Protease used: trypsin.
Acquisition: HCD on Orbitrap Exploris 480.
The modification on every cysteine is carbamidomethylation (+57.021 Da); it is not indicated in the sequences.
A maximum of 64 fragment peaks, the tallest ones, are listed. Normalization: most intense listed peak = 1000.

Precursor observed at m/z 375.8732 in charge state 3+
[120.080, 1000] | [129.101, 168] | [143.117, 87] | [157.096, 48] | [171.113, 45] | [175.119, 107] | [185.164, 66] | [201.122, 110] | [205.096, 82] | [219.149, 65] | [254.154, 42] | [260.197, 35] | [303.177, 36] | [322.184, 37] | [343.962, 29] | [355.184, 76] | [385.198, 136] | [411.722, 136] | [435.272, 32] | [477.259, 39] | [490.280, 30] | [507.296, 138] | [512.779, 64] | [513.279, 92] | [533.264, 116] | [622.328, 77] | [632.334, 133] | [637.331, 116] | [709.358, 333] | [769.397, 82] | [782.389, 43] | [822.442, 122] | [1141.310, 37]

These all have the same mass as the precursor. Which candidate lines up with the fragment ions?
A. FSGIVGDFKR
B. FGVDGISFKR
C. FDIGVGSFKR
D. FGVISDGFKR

Pick D, FGVISDGFKR.

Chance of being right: 99%
Peak labels: F immonium at 120.080, int. GV-CO at 129.101, int. GV at 157.096, y1 at 175.119, int. IS at 201.122, b2 at 205.096, y4++ at 254.154, y6++ at 355.184, y7++ at 411.722, y4-NH3 at 490.280, y4 at 507.296, y5 at 622.328, y6 at 709.358, y7 at 822.442